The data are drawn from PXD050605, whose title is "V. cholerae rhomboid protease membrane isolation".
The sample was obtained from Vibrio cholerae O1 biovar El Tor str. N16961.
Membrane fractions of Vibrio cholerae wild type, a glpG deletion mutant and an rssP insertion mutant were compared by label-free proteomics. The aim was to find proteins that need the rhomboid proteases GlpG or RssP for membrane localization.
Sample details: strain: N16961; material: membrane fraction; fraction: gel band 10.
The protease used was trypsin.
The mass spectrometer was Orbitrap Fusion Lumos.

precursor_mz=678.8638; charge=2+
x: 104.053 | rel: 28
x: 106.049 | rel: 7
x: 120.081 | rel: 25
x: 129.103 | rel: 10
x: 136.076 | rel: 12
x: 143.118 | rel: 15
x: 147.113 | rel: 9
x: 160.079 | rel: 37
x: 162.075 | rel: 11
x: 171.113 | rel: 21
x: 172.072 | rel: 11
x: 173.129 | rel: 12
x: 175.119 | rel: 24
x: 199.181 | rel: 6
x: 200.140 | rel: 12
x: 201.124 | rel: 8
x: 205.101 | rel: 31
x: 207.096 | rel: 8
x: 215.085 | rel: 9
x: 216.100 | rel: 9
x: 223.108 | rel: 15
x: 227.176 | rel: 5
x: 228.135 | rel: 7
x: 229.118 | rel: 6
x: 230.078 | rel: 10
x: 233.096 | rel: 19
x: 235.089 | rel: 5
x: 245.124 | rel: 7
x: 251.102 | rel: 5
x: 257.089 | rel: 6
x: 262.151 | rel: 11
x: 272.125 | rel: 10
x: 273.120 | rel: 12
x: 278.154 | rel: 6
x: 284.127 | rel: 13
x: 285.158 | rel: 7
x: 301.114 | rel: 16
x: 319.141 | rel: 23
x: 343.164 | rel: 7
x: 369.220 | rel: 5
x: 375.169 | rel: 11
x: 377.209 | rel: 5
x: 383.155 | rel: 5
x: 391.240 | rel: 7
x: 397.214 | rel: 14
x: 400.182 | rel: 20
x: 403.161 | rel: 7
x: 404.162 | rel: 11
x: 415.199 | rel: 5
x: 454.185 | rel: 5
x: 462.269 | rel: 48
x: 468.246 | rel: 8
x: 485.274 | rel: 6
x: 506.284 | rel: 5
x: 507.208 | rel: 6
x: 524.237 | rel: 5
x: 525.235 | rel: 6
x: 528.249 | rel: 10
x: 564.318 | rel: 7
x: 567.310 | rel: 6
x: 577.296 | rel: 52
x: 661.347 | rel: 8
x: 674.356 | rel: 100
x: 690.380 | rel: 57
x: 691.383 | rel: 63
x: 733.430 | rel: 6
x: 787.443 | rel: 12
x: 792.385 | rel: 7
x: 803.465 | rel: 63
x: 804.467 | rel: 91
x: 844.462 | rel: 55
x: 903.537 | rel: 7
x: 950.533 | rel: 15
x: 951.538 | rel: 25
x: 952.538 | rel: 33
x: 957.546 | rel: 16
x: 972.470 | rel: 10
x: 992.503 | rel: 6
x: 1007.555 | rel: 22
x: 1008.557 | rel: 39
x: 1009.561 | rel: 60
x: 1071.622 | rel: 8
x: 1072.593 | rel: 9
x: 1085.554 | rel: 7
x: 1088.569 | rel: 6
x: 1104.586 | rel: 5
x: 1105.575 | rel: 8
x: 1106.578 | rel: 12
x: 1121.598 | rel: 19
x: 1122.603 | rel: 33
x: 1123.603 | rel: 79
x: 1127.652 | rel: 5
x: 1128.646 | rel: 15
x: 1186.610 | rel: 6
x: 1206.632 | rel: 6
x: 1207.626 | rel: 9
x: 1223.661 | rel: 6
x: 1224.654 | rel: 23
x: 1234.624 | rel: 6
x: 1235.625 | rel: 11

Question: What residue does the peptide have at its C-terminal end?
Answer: K, that is, lysine.

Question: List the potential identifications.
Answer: {"VANDLGIPADLMK": 0.99}

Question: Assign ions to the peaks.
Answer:
ion	m/z
y1	147.11
y2	278.15
y3	391.24
y5	577.30
y6	674.36
y7	787.44
y8	844.46
y9	957.55
y11	1186.61
b2	171.11
b3	285.16
b4	400.18
y1-H2O	129.10
b4-NH3	383.16
a2	143.12
internal-PAD	284.13
internal-AND	301.11
internal-NDL	343.16
internal-PADLM	528.25
immonium M	104.05
Likely interfering peptide: MTNGFLIDSISR [z=2] - y1 175.12, b2 233.10, y2 262.15, b4 404.16, y4 462.27, y6 690.38, y7 803.47, y8 950.53, y9 1007.56, y10 1121.60